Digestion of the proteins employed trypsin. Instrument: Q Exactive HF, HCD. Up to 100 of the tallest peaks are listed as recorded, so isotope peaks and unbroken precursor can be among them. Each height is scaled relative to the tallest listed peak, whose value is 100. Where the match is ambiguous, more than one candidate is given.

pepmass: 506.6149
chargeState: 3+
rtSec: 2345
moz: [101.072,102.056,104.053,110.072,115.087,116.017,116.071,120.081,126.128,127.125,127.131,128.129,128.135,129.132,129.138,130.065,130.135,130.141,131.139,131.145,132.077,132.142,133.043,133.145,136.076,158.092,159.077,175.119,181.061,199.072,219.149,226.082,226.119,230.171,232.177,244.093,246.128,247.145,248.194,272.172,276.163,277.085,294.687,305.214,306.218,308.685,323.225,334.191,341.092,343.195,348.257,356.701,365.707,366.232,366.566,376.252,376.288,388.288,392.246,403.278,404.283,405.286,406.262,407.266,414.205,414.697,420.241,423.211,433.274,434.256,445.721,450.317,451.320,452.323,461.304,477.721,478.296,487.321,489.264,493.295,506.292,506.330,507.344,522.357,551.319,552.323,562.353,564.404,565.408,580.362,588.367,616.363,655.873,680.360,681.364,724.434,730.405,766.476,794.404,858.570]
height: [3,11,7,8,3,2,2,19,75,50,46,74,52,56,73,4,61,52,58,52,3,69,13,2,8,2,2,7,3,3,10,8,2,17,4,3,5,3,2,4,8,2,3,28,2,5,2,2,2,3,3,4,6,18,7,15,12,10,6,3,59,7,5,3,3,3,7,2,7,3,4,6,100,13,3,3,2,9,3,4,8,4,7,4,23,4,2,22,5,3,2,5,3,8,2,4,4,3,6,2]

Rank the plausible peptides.
[TMTpro]-VM[Oxidation]ENC[Carbamidomethyl]LK[TMTpro] [99%]

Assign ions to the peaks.
mz,ion
102.056,Imm-E
104.053,Imm-M
126.128,reporter
127.125,reporter
127.131,reporter
128.129,reporter
128.135,reporter
129.132,reporter
129.138,reporter
130.135,reporter
130.141,reporter
131.139,reporter
131.145,reporter
132.142,reporter
133.043,Imm-C(cam)
133.145,reporter
305.214,intact tag
306.218,intact tag M+1
376.288,a_1
404.283,b_1
405.286,b_1 M+1
451.320,y_1
452.323,y_1 M+1
487.321,b_2-CH4SO
551.319,b_2
552.323,b_2 M+1
564.404,y_2
565.408,y_2 M+1
616.363,b_3-CH4SO
680.360,b_3
681.364,b_3 M+1
724.434,y_3
730.405,b_4-CH4SO
794.404,b_4

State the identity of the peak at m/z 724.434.
The ion y_3 gives the peak at m/z 724.434; it corresponds to the last 3 residues (CLK), charge 1+.